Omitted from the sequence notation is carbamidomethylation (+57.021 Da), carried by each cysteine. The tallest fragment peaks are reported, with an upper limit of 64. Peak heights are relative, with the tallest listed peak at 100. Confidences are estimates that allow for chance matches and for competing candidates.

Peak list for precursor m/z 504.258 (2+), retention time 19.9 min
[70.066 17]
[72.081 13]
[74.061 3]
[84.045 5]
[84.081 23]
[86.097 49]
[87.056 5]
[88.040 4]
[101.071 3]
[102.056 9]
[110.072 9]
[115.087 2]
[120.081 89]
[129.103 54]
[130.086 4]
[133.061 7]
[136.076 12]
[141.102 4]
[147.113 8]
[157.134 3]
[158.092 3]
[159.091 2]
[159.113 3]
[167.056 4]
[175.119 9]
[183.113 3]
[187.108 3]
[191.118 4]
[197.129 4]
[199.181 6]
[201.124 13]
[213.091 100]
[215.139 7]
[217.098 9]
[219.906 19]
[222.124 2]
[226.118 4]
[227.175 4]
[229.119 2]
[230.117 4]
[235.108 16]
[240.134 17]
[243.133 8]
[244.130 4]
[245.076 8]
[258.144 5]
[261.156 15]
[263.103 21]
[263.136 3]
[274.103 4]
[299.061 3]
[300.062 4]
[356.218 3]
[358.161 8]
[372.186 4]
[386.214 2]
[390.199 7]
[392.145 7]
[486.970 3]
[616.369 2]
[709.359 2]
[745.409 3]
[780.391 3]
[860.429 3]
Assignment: FDELLEKN
Certainty: fairly high, 85%
Other possibilities: something unlisted, very low, 15%
Modified residues: none | Chemical formula: C45H70N10O16 | Calculated monoisotopic mass: 1006.4971 Da | Backbone bonds with an ion: 6 of 7 | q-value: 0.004 | Protein's organism: Saccharomyces cerevisiae | Cleavage: one end was not made by the enzyme | Order taken from the database: none
Annotation: y1 +N = 133.06 | y2 +K = 261.16 | y3 +E = 390.20 | y5 +LL = 616.37 | y6 +E = 745.41 | y7 +D = 860.43 | b2 +FD = 263.10 | b3 +E = 392.15 | y2-NH3 = 244.13 | y3-H2O = 372.19 | a2 = 235.11 | internal ELL = 356.22 | internal DEL = 358.16 | immonium E-H2O = 84.05 | immonium K-NH3 = 84.08 | immonium L/I = 86.10 | immonium N = 87.06 | immonium D = 88.04 | immonium E = 102.06 | immonium F = 120.08

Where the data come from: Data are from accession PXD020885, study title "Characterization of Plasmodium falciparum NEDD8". Sample from Saccharomyces cerevisiae. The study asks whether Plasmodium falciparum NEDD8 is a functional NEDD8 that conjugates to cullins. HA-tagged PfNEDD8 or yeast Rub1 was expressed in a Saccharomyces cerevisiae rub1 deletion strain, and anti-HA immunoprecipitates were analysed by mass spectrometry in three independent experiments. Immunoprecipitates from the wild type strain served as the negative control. Experimental condition: strain: BY4741; material: anti-HA immunoprecipitate of cell lysate; genotype: rub1 deletion expressing HA-tagged P. falciparum NEDD8; treatment: anti-HA immunoprecipitation; medium: YPD; extract: in-gel tryptic digest. enzyme=trypsin. Spectra from Q Exactive HF, fragmentation method HCD.